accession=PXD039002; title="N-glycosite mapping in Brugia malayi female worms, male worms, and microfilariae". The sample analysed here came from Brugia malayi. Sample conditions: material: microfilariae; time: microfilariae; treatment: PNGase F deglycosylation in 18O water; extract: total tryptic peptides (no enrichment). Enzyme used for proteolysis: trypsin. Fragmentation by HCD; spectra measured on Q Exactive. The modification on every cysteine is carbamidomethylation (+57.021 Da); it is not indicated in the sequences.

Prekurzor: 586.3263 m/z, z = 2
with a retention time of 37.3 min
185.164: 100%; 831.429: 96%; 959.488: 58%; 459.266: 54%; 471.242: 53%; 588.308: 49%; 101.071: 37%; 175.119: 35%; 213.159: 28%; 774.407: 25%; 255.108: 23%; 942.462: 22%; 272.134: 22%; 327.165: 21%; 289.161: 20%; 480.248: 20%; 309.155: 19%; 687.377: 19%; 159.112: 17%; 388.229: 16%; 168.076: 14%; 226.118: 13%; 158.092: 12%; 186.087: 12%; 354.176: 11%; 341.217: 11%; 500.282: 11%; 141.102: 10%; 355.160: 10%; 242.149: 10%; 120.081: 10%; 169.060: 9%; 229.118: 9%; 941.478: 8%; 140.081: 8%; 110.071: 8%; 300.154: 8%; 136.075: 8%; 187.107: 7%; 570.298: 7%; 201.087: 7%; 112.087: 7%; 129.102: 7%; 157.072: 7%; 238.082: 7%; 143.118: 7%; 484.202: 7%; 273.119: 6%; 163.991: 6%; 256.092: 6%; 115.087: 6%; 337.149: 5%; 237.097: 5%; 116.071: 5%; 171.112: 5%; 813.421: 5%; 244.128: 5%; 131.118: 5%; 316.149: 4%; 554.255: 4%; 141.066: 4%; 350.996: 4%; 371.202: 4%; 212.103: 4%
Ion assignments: 175.12: y1, 289.16: y2, 388.23: y3, 459.27: y4, 588.31: y5, 687.38: y6, 774.41: y7, 831.43: y8, 959.49: y9, 480.25: y9 2+, 213.16: b2, 341.22: b3, 158.09: y1-NH3, 272.13: y2-NH3, 371.20: y3-NH3, 570.30: y5-H2O, 813.42: y8-H2O, 941.48: y9-H2O, 942.46: y9-NH3, 471.24: y9-H2O 2+, 185.16: a2, 143.12: AV-CO internal, 159.11: SV-CO internal, 171.11: AV internal, 186.09: QG internal, 187.11: SV internal, 201.09: EA internal, 226.12: GSV-H2O internal, 229.12: VE internal, 242.15: IQ internal, 244.13: GSV internal, 255.11: QGS-H2O internal, 273.12: QGS internal, 300.15: VEA internal, 316.15: SVE internal, 101.07: Imm-Q, 112.09: Imm-R-NH3
Top candidate: VIQGSVEAVNR
Match confidence: firm, 99%
Chemical formula: C49H86N16O17 | Precursor mass error: +2.0 ppm | Precursor neutral mass: 1170.638 Da